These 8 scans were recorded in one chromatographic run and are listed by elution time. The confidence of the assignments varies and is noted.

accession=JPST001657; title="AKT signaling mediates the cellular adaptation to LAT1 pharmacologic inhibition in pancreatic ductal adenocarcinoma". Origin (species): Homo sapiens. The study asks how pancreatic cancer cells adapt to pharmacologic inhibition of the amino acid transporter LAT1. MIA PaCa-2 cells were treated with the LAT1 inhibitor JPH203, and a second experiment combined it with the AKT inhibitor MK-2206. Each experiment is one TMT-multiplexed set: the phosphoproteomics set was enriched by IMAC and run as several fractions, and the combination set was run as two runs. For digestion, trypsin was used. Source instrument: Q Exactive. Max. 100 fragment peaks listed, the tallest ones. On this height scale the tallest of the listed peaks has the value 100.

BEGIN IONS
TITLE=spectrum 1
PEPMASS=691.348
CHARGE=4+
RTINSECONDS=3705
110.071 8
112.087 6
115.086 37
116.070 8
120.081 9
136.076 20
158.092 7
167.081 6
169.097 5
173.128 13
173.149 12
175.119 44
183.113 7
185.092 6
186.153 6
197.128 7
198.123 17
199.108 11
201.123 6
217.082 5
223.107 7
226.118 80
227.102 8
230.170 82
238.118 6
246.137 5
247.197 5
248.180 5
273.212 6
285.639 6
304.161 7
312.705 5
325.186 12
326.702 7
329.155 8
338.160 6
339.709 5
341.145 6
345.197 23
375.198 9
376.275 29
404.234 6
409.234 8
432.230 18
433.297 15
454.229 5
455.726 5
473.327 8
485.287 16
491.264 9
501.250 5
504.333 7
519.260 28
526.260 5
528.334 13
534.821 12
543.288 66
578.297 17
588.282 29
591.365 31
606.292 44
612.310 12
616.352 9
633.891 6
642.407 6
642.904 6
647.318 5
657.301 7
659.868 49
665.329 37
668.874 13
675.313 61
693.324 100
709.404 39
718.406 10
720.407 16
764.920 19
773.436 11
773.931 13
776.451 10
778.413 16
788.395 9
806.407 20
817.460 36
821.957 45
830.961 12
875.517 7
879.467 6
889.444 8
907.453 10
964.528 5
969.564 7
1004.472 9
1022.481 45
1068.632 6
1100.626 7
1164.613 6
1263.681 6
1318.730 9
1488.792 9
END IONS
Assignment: [TMT6plex]-DSSSSLTDPQVSYVK[TMT6plex]S[Phospho]PAAER - high, 99%
Fragment matches: immonium R-NH3 at 112.087, immonium Y at 136.076, y(1)-NH3 at 158.092, int PA at 169.097, int SL-CO at 173.128, y(1) at 175.119, int SL-H2O at 183.113, int PQ-CO at 198.123, int SL at 201.123, int TD at 217.082, int PQ at 226.118, tag ion at 230.170, y(2) at 304.161, int PQV at 325.186, int DPQ at 341.145, b(1) at 345.197, y(3) at 375.198, a(2) at 404.234, b(2) at 432.230, y(7)-H3PO4^2 at 485.287, a(3) at 491.264, b(3)-H2O at 501.250, b(3) at 519.260, y(5)-NH3 at 526.260, y(8)-H3PO4^2 at 534.821, y(5) at 543.288, a(4) at 578.297, b(4)-H2O at 588.282, b(4) at 606.292, y(6)-H3PO4 at 612.310, y(9)-H3PO4^2 at 616.352, y(10)-H3PO4^2 at 659.868, a(5) at 665.329, b(5)-H2O at 675.313, b(5) at 693.324, y(11)-H3PO4^2 at 709.404, y(12)-H3PO4^2 at 773.436, a(6) at 778.413, b(6)-H2O at 788.395, b(6) at 806.407, y(13)-H3PO4^2 at 821.957, y(14)-H3PO4^2 at 879.467, b(7)-H2O at 889.444, b(7) at 907.453, y(7)-H3PO4 at 969.564, b(8)-H2O at 1004.472, b(8) at 1022.481, y(8)-H3PO4 at 1068.632, y(10)-H3PO4 at 1318.730

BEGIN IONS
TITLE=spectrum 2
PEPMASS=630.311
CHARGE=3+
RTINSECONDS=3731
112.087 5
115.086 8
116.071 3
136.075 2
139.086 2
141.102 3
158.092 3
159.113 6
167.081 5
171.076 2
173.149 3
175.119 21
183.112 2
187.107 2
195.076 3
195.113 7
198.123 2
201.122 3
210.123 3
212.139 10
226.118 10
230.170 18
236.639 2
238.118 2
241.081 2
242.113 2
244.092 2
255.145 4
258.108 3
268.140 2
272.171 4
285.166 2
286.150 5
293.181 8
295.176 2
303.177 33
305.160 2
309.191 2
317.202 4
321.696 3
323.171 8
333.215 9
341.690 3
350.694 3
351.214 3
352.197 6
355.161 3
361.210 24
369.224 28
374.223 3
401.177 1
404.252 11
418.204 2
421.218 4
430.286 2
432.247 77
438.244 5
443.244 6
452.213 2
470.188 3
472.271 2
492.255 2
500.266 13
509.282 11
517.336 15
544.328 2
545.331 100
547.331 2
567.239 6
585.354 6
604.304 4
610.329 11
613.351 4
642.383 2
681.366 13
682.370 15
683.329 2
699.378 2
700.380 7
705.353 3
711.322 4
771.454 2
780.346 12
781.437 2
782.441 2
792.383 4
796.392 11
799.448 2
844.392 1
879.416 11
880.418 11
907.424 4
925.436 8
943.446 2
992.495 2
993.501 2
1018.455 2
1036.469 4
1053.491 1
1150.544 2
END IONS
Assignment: [TMT6plex]-SGS[Phospho]GISVISSTSVDQR - high, 99%
Fragment matches: immonium R-NH3 at 112.087, y(1)-NH3 at 158.092, y(1) at 175.119, tag ion at 230.170, y(2)-H2O at 285.166, y(2)-NH3 at 286.150, y(2) at 303.177, b(1) at 317.202, b(2) at 374.223, y(3)-NH3 at 401.177, y(3) at 418.204, b(3)-H3PO4 at 443.244, b(4)-H3PO4 at 500.266, y(5) at 604.304, b(5)-H3PO4 at 613.351, a(5) at 683.329, b(6)-H3PO4 at 700.380, y(6) at 705.353, b(5) at 711.322, b(6)-H2O at 780.346, y(7) at 792.383, b(7)-H3PO4 at 799.448, y(8) at 879.416, y(8) isotope at 880.418, y(9) at 992.495, y(9) isotope at 993.501

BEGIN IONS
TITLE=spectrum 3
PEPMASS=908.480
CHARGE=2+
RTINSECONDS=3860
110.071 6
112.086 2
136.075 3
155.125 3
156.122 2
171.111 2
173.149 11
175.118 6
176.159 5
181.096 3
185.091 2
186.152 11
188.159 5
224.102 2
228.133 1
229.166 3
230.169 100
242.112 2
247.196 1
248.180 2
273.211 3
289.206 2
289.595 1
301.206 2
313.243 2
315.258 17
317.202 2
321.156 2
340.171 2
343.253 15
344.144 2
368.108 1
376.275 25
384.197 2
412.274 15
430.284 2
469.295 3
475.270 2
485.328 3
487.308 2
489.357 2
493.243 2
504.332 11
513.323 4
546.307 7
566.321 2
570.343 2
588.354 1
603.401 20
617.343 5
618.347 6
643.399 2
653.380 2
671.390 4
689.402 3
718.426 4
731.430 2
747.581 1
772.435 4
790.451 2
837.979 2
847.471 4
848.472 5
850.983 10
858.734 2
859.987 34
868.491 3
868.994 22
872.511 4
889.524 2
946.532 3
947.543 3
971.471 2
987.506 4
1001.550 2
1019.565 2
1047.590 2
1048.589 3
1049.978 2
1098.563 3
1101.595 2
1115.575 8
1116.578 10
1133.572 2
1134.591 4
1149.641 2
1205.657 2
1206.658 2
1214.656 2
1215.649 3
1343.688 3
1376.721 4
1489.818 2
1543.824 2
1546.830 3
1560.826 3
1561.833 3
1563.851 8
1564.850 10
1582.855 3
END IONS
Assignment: [TMT6plex]-LST[Phospho]GTTVEDVQK[TMT6plex] - low, 45% / [TMT6plex]-LSTGTT[Phospho]VEDVQK[TMT6plex] - very low, 20% / [TMT6plex]-LSTGT[Phospho]TVEDVQK[TMT6plex] - very low, 20% / [TMT6plex]-LS[Phospho]TGTTVEDVQK[TMT6plex] - very low, 15%
Fragment matches, taking the likeliest candidate: tag ion at 230.169, a(1) at 315.258, b(1) at 343.253, int VED at 344.144, y(1) at 376.275, b(2)-H2O at 412.274, b(2) at 430.284, y(2)-NH3 at 487.308, y(2) at 504.332, b(3)-H3PO4 at 513.323, b(4)-H3PO4 at 570.343, y(3) at 603.401, b(5)-H3PO4 at 671.390, y(4) at 718.426, b(6)-H3PO4 at 772.435, y(5) at 847.471, y(6) at 946.532, y(7) at 1047.590, b(9)-H3PO4 at 1115.575, b(9)-H3PO4 isotope at 1116.578, y(9) at 1205.657, y(9) isotope at 1206.658

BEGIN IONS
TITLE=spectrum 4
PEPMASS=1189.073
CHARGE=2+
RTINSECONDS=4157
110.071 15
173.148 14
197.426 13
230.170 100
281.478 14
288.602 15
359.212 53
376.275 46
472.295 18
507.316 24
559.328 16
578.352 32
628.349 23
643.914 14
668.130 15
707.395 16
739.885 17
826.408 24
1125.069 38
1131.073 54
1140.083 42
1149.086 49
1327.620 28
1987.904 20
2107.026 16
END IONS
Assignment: [TMT6plex]-EISS[Phospho]PARPC[Carbamidomethyl]SFEEAMK[TMT6plex] - high, 99%
Fragment matches: tag ion at 230.170, b(1) at 359.212, y(1) at 376.275, b(2) at 472.295, y(2) at 507.316, b(3) at 559.328, y(3) at 578.352, b(4)-H3PO4 at 628.349, y(4) at 707.395, y(12)^2 at 826.408, parent-H3PO4^2 at 1140.083, y(9) at 1327.620

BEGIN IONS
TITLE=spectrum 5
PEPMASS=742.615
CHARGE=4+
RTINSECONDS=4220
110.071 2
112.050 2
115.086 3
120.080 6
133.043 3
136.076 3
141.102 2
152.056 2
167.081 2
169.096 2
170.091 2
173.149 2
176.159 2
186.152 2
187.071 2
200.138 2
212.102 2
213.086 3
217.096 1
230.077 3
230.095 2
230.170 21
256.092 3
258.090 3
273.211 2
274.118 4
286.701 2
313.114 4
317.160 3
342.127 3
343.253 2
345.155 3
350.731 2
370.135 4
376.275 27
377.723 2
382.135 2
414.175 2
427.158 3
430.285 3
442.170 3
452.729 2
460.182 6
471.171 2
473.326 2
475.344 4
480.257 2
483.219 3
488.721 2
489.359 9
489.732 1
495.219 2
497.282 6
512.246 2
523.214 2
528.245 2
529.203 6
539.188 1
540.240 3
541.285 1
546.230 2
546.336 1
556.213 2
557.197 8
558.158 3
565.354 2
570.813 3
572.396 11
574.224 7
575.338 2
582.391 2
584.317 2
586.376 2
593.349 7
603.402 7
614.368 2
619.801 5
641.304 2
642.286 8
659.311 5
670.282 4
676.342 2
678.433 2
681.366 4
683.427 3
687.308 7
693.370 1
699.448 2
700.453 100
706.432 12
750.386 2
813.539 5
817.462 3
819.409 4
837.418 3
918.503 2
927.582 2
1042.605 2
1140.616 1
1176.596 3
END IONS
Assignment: [TMT6plex]-RLTGDS[Phospho]GIELC[Carbamidomethyl]PC[Carbamidomethyl]PASGEGEPVK[TMT6plex] - very low, 30% / [TMT6plex]-RLT[Phospho]GDSGIELC[Carbamidomethyl]PC[Carbamidomethyl]PASGEGEPVK[TMT6plex] - very low, 25% / anything else - low, 45%
Fragment matches, taking the likeliest candidate: immonium C(cam) at 133.043, tag ion at 230.170, y(3)^2 at 286.701, y(1) at 376.275, b(5)-H2O^2 at 377.723, y(2) at 475.344, b(7)-H2O^2 at 489.732, b(9)-H3PO4^2 at 570.813, y(3) at 572.396, b(3)-H2O at 582.391, b(9)^2 at 619.801, b(10)^2 at 676.342, y(4)-H2O at 683.427, b(9)-H3PO4 at 1140.616

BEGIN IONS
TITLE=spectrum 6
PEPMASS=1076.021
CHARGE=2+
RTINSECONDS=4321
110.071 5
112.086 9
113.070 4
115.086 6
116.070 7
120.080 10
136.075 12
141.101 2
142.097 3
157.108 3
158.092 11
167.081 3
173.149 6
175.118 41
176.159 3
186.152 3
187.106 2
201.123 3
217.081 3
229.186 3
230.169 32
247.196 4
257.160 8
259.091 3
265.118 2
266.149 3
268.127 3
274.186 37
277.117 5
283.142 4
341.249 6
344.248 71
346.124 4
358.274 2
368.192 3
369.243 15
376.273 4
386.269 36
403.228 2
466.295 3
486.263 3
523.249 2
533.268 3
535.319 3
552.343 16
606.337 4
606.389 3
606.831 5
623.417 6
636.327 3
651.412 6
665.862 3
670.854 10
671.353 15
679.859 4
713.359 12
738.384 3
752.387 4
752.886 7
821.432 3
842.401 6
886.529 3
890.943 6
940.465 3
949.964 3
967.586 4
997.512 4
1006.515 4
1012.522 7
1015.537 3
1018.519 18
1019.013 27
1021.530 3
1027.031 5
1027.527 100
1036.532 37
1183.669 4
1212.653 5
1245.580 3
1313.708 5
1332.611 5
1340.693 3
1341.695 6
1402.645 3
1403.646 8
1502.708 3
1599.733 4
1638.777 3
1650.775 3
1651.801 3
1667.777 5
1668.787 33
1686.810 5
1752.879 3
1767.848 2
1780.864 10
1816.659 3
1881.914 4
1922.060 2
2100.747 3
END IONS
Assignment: [TMT6plex]-RPS[Phospho]VASSVSEEYFEVR - high, 98%
Fragment matches: immonium R-NH3 at 112.086, immonium F at 120.080, immonium Y at 136.075, y(1)-H2O at 157.108, y(1)-NH3 at 158.092, y(1) at 175.118, tag ion at 230.169, y(2)-NH3 at 257.160, y(2) at 274.186, int SEE at 346.124, a(1) at 358.274, b(1) at 386.269, y(3) at 403.228, b(2)-NH3 at 466.295, y(4)-NH3 at 533.268, b(3)-H3PO4 at 552.343, b(4)-H3PO4 at 651.412, b(11)-H3PO4^2 at 670.854, b(11)-H3PO4^2 isotope at 671.353, y(5) at 713.359, b(12)-H3PO4^2 at 752.387, y(6) at 842.401, parent-H3PO4^2 at 1027.031, b(11)-H3PO4 at 1340.693, y(12) at 1402.645, y(15)-H3PO4 at 1667.777

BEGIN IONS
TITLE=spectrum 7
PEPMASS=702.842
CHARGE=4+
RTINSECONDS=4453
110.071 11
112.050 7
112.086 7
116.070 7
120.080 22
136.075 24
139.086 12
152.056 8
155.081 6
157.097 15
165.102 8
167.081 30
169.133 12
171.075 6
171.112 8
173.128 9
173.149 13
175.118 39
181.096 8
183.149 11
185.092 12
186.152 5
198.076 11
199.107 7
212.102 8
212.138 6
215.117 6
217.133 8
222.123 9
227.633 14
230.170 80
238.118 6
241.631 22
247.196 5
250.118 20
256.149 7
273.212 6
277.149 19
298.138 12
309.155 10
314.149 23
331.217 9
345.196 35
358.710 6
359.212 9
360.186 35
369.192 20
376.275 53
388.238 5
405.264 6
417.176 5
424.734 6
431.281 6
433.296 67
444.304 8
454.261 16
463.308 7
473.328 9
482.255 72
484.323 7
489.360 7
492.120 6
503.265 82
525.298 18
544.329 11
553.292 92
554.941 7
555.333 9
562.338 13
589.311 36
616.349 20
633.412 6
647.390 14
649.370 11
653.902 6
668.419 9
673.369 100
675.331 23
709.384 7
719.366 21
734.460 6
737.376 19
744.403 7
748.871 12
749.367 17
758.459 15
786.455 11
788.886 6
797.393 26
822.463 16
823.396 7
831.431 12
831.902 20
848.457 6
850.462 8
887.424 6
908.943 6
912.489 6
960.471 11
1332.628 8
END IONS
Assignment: [TMT6plex]-DHAPSIPTS[Phospho]PFGDSLESSTELRR - fairly high, 95%
Fragment matches: immonium H at 110.071, immonium R-NH3 at 112.086, immonium F at 120.080, y(1) at 175.118, tag ion at 230.170, b(2)^2 at 241.631, b(3)^2 at 277.149, y(2) at 331.217, b(1) at 345.196, b(5)-H2O^2 at 360.186, b(5)^2 at 369.192, int PFGD at 417.176, y(7)^2 at 424.734, y(3) at 444.304, a(2) at 454.261, b(2) at 482.255, a(3) at 525.298, b(3) at 553.292, y(4)-H2O at 555.333, y(10)^2 at 589.311, y(12)^2 at 675.331, a(5) at 709.384, b(5)-H2O at 719.366, b(5) at 737.376, y(6)-NH3 at 744.403, y(13)^2 at 748.871, y(13)^2 isotope at 749.367, y(14)-NH3^2 at 788.886, y(14)^2 at 797.393, a(6) at 822.463, y(7)-NH3 at 831.431, y(15)-H3PO4^2 at 831.902, y(7) at 848.457, b(6) at 850.462, y(8)-NH3 at 960.471, y(12)-NH3 at 1332.628

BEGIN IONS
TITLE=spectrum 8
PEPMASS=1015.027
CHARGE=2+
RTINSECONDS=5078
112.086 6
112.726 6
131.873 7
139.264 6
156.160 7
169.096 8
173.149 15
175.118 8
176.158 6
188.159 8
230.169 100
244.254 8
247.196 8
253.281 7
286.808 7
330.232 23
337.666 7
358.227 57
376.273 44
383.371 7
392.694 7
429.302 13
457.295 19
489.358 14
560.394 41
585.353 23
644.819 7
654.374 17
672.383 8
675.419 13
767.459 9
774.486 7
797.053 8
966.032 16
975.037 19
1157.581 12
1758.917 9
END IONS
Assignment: [TMT6plex]-QVQSLT[Phospho]C[Carbamidomethyl]EVDALK[TMT6plex] - medium, 80% / [TMT6plex]-QVQS[Phospho]LTC[Carbamidomethyl]EVDALK[TMT6plex] - very low, 15%
Fragment matches, taking the likeliest candidate: tag ion at 230.169, a(1) at 330.232, b(1) at 358.227, y(1) at 376.273, a(2) at 429.302, b(2) at 457.295, y(2) at 489.358, y(3) at 560.394, b(3) at 585.353, b(4)-H2O at 654.374, b(4) at 672.383, y(4) at 675.419, b(5)-H2O at 767.459, y(5) at 774.486, parent-H3PO4^2 at 966.032, b(8)-H3PO4 at 1157.581